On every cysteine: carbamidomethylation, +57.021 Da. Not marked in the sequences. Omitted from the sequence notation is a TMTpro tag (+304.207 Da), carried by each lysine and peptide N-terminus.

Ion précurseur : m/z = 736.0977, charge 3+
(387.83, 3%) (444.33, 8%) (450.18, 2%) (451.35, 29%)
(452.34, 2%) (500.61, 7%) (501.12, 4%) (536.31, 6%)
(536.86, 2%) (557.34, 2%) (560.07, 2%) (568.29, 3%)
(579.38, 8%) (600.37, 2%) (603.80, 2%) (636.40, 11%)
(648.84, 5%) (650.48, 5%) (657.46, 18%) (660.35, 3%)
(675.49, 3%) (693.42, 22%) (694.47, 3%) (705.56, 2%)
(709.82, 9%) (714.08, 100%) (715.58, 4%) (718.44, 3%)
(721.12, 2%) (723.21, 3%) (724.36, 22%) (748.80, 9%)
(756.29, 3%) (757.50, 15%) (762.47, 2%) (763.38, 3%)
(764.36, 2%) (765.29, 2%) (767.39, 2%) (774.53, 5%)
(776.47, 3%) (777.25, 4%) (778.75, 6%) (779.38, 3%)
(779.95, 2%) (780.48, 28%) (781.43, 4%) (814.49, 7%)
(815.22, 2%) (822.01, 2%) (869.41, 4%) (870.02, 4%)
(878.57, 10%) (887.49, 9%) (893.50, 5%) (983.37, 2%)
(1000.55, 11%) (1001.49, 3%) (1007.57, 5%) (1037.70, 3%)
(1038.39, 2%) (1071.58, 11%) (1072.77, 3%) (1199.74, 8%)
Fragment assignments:
451.35  y1 +K
579.38  y2 +Q
636.40  y3 +G
693.42  y4 +G
780.48  y5 +S
893.50  y6 +L
1007.57  y7 +N
568.29  y8++ +Q
603.80  y9++ +A
774.53  b4
887.49  b5 +I
1000.55  b6 +L
1071.58  b7 +A
536.31  b7++
1199.74  b8 +Q
657.46  b9++ +N
714.08  b10++ +L
814.49  b13++ +SGG
878.57  b14++ +Q
762.47  y5-H2O
757.50  b11++ or b4-NH3
452.34  y1 M+1
694.47  y4 M+1
781.43  y5 M+1
1001.49  b6 M+1
1072.77  b7 M+1
Call: NIQNILAQNLSGGQK 99%
Modified residues: only the fixed ones; Monoisotopic mass: 2205.2727 Da; Mass error: -0.6 ppm; Matched intensity: 69%; Bond coverage: 11 of 14; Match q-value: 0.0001; Protein match: ABC-type organic anion transporter ABCA8B (Abca8b, Q8K440); Taxon: Mus musculus; Precursor neutral mass: 2205.271 Da; Order not fixed by the main ion series: N1-N4

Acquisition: This one is from Mus musculus. Sample details: material: retina; mixed conditions: nine mouse strains at 4, 12 and 18 months, both sexes, plus pooled carrier channel. Cleaved with trypsin. Instrument: Orbitrap Eclipse (fragmentation by CID). The fragment scans are low resolution (about ±0.5 m/z).